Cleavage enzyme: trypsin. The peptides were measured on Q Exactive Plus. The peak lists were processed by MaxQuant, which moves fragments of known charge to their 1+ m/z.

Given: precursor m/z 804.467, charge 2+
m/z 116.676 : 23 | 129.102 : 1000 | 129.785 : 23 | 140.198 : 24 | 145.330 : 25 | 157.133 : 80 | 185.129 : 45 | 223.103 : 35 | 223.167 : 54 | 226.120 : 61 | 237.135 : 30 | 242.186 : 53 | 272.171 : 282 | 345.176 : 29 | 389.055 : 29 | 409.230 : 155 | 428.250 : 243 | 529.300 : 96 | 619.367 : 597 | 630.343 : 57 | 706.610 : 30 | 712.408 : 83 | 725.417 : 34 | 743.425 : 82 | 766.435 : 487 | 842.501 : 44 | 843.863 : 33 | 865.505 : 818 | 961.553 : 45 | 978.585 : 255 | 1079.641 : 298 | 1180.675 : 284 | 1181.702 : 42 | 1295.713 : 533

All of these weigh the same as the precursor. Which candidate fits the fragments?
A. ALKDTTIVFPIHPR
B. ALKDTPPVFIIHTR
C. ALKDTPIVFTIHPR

Selected: A, ALKDTTIVFPIHPR.

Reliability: very strong
Marked peaks: 865.51 is y7, 619.37 is y5, 1295.71 is y11, 766.44 is y6, 1079.64 is y9, 1180.68 is y10, 272.17 is y2, 978.59 is y8, 428.25 is b4, 409.23 is y3, 529.30 is b5, 712.41 is y12++, 743.43 is b7, 157.13 is a2, 630.34 is b6, 242.19 is int. LK, 185.13 is b2, 961.55 is y8-NH3, 842.50 is b8, 1181.70 is b11-H2O, 725.42 is b7-H2O, 345.18 is int. KDT